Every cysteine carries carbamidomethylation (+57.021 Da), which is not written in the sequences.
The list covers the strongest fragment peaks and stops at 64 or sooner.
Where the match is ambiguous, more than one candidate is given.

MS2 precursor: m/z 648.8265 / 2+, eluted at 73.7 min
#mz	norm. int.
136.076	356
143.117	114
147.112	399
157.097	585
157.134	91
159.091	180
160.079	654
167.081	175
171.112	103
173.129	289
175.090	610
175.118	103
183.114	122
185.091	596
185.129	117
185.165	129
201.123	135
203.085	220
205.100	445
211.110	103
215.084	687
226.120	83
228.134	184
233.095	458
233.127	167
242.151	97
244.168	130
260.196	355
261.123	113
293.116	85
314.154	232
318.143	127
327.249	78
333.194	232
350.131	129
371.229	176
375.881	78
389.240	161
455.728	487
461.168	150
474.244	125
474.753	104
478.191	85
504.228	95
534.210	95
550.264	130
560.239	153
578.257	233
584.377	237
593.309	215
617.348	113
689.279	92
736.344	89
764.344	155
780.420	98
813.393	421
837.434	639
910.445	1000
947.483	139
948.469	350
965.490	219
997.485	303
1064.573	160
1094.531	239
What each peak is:
| m/z | ion |
|---|---|
| 147.112 | y1+ |
| 260.196 | y2+ |
| 389.240 | y3+ |
| 617.348 | y5+ |
| 780.420 | y6+ |
| 837.434 | y7+ |
| 965.490 | y8+ |
| 1064.573 | y9+ |
| 233.095 | b2+ |
| 371.229 | y3-H2O+ |
| 947.483 | y8-H2O+ |
| 948.469 | y8-NH3+ |
| 474.244 | y8-H2O++ |
| 215.084 | b2-H2O+ |
| 314.154 | b3-H2O+ |
| 205.100 | a2+ |
| 350.131 | int(GYE) |
| 478.191 | int(QGYE) |
| 136.076 | imm. Y |
Rank 1: MTVQGYEVELK (almost certain, 99%)
Mods: none
Formula: C57H93N13O19S
Error: -3.6 ppm
Cleavages seen: 8 of 10
From protein: KAP P-loop (Rmet_1472, Q1LNC1)
Stretches of unproven order: M1-T2, E7-V8

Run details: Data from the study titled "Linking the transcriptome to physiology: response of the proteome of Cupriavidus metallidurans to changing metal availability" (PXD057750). Biological source: Cupriavidus metallidurans CH34. Sample details: medium: Tris-buffered mineral salt medium with sodium gluconate. Peptides were produced with trypsin as the protease. Spectra from Orbitrap Exploris 480, fragmentation method HCD.